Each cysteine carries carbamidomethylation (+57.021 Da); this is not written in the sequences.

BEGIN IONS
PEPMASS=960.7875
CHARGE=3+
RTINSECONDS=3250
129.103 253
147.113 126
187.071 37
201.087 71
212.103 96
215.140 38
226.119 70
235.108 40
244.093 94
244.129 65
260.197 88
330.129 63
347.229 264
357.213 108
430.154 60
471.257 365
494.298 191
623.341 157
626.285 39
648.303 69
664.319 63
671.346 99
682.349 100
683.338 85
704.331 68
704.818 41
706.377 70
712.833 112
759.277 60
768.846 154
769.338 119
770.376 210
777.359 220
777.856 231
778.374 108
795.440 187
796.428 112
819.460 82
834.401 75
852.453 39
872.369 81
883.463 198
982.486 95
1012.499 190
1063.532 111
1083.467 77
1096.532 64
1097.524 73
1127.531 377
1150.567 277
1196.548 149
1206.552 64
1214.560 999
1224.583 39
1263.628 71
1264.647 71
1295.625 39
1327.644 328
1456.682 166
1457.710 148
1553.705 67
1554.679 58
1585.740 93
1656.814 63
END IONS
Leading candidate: LDKNPNLGEDQAEEISDELM[Oxidation]EFSLK
Estimated confidence: secure
PTMs: oxidation on M20
Organism: Homo sapiens
Neutral mass: 2879.341 Da
Peaks accounted for: y1-18 129.10, y1 147.11, internal GE 187.07, internal AE 201.09, internal NP 212.10, internal FS 235.11, internal DQ 244.09, internal DK 244.13, y2 260.20, internal AEE 330.13, y3 347.23, b3 357.21, internal GEDQ 430.15, b4 471.26, y4 494.30, y5 623.34, y11^2+ 664.32, b6 682.35, b13-17^2+ 704.33, y6-64 706.38, b13^2+ 712.83, b14-17^2+ 768.85, y6 770.38, b14^2+ 777.36, b14^2+ M+1 777.86, b7 795.44, y7-64 819.46, b8 852.45, y7 883.46, y8 1012.50, y9-64 1063.53, b10 1096.53, y9 1127.53, y10-64 1150.57, y10-18 1196.55, y10 1214.56, b11 1224.58, b12 1295.63, y11 1327.64, y12 1456.68, b14 1553.71, y13 1585.74

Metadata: Organism: Homo sapiens. Protease used: trypsin. Fragmentation type: HCD.